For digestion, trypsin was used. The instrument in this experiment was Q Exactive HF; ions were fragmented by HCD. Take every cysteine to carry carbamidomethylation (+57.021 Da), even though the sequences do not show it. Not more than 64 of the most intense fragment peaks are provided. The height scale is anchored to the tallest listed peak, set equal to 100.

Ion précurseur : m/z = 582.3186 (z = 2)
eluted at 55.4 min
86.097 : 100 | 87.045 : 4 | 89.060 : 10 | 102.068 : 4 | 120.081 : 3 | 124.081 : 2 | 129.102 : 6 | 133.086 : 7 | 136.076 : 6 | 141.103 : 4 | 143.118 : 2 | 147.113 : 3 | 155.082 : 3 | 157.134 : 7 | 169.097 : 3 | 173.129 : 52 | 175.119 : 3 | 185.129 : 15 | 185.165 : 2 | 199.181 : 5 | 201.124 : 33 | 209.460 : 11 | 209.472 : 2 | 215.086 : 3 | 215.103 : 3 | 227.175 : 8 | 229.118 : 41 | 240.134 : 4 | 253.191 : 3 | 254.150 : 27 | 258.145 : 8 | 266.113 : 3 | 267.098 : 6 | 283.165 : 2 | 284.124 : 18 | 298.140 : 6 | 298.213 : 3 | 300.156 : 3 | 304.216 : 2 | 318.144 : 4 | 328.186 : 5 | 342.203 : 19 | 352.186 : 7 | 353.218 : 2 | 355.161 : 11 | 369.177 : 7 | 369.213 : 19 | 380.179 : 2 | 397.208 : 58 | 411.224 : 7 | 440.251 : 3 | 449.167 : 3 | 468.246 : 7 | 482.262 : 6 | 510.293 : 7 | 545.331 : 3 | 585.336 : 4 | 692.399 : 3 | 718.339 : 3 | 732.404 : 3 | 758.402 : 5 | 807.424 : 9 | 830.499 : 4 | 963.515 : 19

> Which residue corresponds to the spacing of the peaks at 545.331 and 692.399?
The step is 147.068; phenylalanine (F) has residue mass 147.068 and matches it.

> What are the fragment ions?
imm. L/I at 86.097, imm. F at 120.081, y1-H2O at 129.102, y1 at 147.113, a2 at 173.129, b2 at 201.124, b3-H2O at 240.134, b3 at 258.145, internal ADL at 300.156, internal DLV at 328.186, internal DFAD at 449.167, y9^2 at 482.262, y5 at 545.331, y6 at 692.399, y7 at 807.424, y9 at 963.515

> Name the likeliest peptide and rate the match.
SIGVDFADLVK (99%)

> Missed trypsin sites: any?
There are none.

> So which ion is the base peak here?
You are looking at imm. L/I at m/z 86.097, which corresponds to the immonium ion of leucine or isoleucine.